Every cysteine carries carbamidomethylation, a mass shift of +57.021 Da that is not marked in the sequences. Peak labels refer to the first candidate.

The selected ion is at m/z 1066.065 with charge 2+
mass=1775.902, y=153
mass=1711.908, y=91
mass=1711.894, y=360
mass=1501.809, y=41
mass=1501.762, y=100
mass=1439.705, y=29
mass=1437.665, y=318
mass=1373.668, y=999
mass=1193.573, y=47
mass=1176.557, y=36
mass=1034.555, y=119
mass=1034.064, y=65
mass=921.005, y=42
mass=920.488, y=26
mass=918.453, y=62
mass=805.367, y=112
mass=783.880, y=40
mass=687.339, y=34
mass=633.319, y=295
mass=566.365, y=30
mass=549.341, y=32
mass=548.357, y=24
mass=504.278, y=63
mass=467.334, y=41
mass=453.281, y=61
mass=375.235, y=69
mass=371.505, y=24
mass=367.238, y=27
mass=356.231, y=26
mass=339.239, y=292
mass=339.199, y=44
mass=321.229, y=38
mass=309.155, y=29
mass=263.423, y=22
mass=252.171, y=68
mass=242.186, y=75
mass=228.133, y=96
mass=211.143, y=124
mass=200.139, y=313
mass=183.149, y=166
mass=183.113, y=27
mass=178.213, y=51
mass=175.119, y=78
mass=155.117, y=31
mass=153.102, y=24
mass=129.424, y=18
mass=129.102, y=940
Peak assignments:
- y1, 175.119
- y3, 375.235
- y4, 504.278
- y5, 633.319
- y7, 805.367
- y8, 918.453
- y10, 1193.573
- y12, 1437.665
- y15, 1775.902
- b2, 228.133
- b3, 356.231
- b4, 453.281
- b5, 566.365
- y10-NH3, 1176.557
- y12-CH4SO, 1373.668
- y13-CH4SO, 1501.762
- y15-CH4SO, 1711.894
- b3-NH3, 339.199
- b5-H2O, 548.357
- b5-NH3, 549.341
- a2, 200.139
- prec-CH4SO²⁺, 1034.064
- LKP internal, 339.239
- KPIK internal, 467.334
Candidate sequences:
1) NLKPIKPM[Oxidation]QFLGDEETVR	99%
Mods: oxidation on M8; Calculated mass: 2130.1143 Da; Intensity explained: 64%; Bond coverage: 12 of 17; Observed mass: 2130.115 Da

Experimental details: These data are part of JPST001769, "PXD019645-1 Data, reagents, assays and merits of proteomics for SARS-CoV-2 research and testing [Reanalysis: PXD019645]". The protease here was trypsin. Recorded on Orbitrap Fusion Lumos.